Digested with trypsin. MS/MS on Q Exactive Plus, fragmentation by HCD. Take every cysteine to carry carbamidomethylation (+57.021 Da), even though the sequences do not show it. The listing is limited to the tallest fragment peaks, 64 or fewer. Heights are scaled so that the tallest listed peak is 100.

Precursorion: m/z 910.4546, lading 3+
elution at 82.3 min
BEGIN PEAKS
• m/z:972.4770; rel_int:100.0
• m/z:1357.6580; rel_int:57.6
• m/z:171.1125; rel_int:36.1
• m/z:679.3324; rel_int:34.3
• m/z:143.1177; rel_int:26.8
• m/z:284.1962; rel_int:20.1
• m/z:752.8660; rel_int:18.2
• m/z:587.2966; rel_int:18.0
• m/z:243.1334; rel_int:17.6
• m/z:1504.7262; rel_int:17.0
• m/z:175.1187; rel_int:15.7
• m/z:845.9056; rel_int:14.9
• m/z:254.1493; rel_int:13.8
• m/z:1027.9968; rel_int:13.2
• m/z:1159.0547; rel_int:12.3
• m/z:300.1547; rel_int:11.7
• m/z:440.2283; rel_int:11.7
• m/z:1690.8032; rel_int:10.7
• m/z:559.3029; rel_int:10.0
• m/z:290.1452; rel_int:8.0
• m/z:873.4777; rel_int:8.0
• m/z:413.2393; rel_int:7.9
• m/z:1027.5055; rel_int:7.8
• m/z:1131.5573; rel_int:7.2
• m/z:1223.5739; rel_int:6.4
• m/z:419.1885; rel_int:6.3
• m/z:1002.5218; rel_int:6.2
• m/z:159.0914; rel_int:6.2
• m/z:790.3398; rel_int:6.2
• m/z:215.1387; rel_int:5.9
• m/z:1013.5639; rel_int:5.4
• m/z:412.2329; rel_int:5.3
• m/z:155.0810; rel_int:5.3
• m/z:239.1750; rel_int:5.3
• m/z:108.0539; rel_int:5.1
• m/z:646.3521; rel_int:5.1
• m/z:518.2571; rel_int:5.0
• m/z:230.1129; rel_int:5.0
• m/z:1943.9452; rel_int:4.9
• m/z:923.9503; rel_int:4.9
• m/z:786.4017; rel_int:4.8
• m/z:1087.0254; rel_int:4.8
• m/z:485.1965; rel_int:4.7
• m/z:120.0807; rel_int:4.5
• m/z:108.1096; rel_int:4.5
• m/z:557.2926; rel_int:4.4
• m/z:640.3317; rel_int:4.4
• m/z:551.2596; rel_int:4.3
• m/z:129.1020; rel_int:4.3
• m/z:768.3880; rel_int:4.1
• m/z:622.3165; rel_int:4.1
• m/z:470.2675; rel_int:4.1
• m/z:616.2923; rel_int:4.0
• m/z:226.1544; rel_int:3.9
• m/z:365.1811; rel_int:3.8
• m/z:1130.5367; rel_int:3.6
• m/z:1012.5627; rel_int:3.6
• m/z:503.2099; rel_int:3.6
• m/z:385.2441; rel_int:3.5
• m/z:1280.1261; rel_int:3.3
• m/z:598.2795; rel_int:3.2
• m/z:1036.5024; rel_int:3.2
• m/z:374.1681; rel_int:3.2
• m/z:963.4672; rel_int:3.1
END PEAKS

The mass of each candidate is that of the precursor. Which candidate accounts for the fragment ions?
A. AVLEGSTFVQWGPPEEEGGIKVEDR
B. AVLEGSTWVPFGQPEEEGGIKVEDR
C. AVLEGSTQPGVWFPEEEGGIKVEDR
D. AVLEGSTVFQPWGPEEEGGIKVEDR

C, which is AVLEGSTQPGVWFPEEEGGIKVEDR.

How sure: very high
Assignments: 120.0807 imm. F | 143.1177 a2 | 155.0810 internal PG | 159.0914 imm. W | 171.1125 b2 | 175.1187 y1 | 215.1387 internal LE-28 | 230.1129 internal TQ | 243.1334 internal LE | 254.1493 internal PGV | 284.1962 b3 | 290.1452 y2 | 300.1547 internal LEG | 374.1681 internal FPE | 385.2441 a4 | 413.2393 b4 | 419.1885 y3 | 440.2283 internal PGVW | 503.2099 internal FPEE | 518.2571 y4 | 557.2926 b6 | 587.2966 internal PGVWF | 640.3317 b7-18 | 646.3521 y5 | 679.3324 y12^2+ | 752.8660 y13^2+ | 768.3880 b8-18 | 786.4017 b8 | 845.9056 y14^2+ | 873.4777 y8 | 923.9503 y16^2+ | 963.4672 y17-18^2+ | 972.4770 y17^2+ | 1002.5218 y9 | 1027.5055 y18-18^2+ | 1027.9968 y18-17^2+ | 1036.5024 y18^2+ | 1087.0254 y19^2+ | 1130.5367 y20^2+ | 1131.5573 y10 | 1159.0547 y21^2+ | 1223.5739 y22^2+ | 1280.1261 y23^2+ | 1357.6580 y12 | 1504.7262 y13 | 1690.8032 y14 | 1943.9452 y17